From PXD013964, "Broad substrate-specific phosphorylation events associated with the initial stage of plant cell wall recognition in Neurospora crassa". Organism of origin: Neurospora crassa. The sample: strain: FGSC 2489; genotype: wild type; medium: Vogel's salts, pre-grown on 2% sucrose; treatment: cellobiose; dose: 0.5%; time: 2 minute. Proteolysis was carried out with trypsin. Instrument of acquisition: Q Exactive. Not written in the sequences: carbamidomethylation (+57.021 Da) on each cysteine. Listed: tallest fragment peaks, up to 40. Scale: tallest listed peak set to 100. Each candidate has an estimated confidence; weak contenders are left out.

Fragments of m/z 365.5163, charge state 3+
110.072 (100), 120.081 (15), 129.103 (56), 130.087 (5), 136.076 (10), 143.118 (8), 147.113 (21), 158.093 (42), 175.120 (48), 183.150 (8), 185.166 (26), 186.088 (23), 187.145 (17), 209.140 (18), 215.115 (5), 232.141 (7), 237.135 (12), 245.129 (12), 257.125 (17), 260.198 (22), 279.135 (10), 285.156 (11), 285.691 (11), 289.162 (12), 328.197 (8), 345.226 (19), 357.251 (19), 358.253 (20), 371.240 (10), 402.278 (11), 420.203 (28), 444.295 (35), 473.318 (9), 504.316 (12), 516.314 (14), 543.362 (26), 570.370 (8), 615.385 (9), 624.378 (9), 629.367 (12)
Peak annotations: 175.120 -> y1+ +R; 232.141 -> y2+ +G; 289.162 -> y3+ +G; 420.203 -> y4+ +M; 279.135 -> y5++ +H; 237.135 -> b2+ +HV; 158.093 -> y1-NH3+; 215.115 -> y2-NH3+; 209.140 -> a2+; 110.072 -> immonium H
Putative peptide: HVMGIHMGGR
ID confidence: 99%
Theoretical neutral mass: 1093.5273 Da; Precursor error: -0.2 ppm; Share of listed intensity explained: 37%; Bond coverage: 6 of 9; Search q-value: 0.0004; Taxon: Neurospora crassa; Residues the ladder does not order: H1-V2, M3-I5